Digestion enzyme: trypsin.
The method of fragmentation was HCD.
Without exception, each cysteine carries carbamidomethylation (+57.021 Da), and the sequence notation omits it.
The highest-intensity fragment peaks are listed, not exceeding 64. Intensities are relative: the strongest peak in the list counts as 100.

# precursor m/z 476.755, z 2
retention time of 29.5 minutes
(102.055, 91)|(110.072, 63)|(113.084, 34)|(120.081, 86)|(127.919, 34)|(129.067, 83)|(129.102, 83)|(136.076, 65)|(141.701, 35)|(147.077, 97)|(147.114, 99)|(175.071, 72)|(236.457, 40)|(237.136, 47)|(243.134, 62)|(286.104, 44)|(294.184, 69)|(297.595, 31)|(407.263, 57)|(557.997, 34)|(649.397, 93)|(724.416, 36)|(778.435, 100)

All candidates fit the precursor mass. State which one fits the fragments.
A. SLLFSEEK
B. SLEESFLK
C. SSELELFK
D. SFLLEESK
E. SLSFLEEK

C, i.e. SSELELFK.

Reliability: 99%
Assignments: y1 = 147.114, y2 = 294.184, y3 = 407.263, y5 = 649.397, y6 = 778.435, b2 = 175.071, y1-H2O = 129.102, b3-H2O = 286.104, a2 = 147.077, EL internal = 243.134, immonium E = 102.055, immonium F = 120.081